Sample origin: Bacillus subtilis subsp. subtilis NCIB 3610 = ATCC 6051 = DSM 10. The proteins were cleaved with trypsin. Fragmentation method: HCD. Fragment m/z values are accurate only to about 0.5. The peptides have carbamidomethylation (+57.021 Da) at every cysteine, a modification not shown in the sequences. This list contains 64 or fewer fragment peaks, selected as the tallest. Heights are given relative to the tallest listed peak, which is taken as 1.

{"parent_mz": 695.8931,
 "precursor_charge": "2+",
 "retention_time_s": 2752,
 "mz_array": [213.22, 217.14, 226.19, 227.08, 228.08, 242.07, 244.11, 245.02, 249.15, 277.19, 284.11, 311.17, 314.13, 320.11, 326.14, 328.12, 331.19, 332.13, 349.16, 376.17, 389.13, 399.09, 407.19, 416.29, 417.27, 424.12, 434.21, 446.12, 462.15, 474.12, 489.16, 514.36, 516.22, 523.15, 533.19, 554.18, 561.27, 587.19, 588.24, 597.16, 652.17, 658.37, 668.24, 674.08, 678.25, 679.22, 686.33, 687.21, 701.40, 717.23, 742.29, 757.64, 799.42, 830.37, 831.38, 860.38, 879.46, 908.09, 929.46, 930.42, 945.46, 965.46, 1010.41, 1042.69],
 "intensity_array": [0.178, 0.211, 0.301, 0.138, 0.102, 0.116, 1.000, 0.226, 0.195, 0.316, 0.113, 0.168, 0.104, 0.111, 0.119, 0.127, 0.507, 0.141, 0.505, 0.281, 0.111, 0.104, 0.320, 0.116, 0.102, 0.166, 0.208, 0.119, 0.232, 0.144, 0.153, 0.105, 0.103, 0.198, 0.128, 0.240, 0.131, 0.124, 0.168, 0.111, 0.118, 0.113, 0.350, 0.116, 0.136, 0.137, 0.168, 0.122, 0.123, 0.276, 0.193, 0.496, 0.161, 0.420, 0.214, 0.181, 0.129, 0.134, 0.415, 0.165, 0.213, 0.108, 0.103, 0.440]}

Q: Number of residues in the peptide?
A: 11 residues.

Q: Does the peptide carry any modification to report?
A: No modifications to list.

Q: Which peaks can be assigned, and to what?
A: 244.11 y2 +PK | 407.19 y3 +Y | 554.18 y4 +F | 717.23 y5 +Y | 830.37 y6 +L | 929.46 y7 +V | 1042.69 y8 +I | 349.16 b3 +GKY | 462.15 b4 +I | 561.27 b5 +V | 226.19 y2-H2O | 389.13 y3-H2O | 331.19 b3-H2O | 434.21 a4 | 831.38 y6 isotope | 930.42 y7 isotope

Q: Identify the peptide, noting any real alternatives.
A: GKYIVLYFYPK
Match probability: 99%
Next best: none found

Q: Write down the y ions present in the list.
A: y2, y3, y4, y5, y6, y7 and y8.